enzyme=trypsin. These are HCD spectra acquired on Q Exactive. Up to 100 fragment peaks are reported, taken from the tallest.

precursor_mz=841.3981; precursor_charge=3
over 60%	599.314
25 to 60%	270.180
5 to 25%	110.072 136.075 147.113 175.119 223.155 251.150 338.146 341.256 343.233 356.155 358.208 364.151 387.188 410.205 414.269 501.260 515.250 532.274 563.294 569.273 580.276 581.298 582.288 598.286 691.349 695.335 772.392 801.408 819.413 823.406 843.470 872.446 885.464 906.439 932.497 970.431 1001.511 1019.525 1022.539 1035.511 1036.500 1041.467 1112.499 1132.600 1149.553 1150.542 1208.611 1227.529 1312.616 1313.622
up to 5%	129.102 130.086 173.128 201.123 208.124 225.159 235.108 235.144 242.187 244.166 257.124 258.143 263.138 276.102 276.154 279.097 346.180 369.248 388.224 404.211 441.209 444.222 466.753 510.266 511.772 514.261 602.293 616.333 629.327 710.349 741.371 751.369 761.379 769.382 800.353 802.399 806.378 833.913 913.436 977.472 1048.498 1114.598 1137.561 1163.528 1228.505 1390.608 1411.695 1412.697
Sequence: HIPSQQQLSIYDAAM[Oxidation]QYQQEK, probability 0.90
Modifications: oxidation on M15
Elemental formula: C109H168N30O37S
Calculated monoisotopic mass: 2521.1907 Da
Mass error: -7.2 ppm
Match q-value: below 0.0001
Order not fixed by the main ion series: H1-I2, P3-Q5
Ions assigned: 147.113: y1, 276.154: y2, 404.211: y3, 532.274: y4, 695.335: y5, 823.406: y6, 970.431: y7, 1041.467: y8, 1112.499: y9, 1227.529: y10, 1390.608: y11, 251.150: b2, 563.294: b5, 691.349: b6, 346.180: b6(2+), 819.413: b7, 410.205: b7(2+), 932.497: b8, 466.753: b8(2+), 1019.525: b9, 510.266: b9(2+), 1132.600: b10, 741.371: b13(2+), 129.102: y1-H2O, 130.086: y1-NH3, 258.143: y2-H2O, 387.188: y3-NH3, 514.261: y4-H2O, 515.250: y4-NH3, 806.378: y6-NH3, 977.472: y8-CH4SO, 1048.498: y9-CH4SO, 1163.528: y10-CH4SO, 801.408: b7-H2O, 802.399: b7-NH3, 1001.511: b9-H2O, 501.260: b9-H2O(2+), 1114.598: b10-H2O, 223.155: a2, 441.209: PSQQ internal, 110.072: immonium H, 136.075: immonium Y